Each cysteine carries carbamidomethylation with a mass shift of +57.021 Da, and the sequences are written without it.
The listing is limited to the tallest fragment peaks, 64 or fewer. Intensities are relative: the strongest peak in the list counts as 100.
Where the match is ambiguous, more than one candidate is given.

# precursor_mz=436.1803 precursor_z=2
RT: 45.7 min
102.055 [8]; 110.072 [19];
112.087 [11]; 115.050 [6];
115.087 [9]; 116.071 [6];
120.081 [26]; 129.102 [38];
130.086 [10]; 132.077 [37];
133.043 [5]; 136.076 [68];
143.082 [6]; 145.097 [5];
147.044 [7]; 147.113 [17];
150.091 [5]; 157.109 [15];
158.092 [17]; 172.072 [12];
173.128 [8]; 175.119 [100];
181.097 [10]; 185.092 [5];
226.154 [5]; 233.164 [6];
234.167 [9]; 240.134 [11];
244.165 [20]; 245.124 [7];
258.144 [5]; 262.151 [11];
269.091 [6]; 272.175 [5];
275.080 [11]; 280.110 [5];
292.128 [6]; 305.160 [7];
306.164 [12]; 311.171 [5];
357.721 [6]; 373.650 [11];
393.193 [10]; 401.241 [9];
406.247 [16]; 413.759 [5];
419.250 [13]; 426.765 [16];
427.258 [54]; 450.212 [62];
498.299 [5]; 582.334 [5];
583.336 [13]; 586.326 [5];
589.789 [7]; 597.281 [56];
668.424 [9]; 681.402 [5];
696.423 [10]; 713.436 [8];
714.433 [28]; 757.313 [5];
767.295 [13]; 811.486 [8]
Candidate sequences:
1) NCFGMSR, confident
Monoisotopic mass: 870.3476 Da
Matched intensity: 35%
Taxon: Mus musculus
Measured neutral mass: 870.346 Da
Residues whose order the peaks leave open: none
Assigned peaks: {"y1": 175.119, "y2": 262.151, "y3": 393.193, "y4": 450.212, "y5": 597.281, "y6": 757.313, "b2": 275.080, "y1-H2O": 157.109, "y1-NH3": 158.092, "y2-NH3": 245.124, "imm(R-NH3)": 112.087, "imm(F)": 120.081, "imm(C(cam))": 133.043}

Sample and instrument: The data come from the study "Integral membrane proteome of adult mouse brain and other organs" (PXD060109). Sample origin: Mus musculus. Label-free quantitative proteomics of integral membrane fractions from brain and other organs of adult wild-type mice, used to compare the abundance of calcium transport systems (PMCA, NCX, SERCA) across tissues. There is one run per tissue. Protein cleavage by trypsin.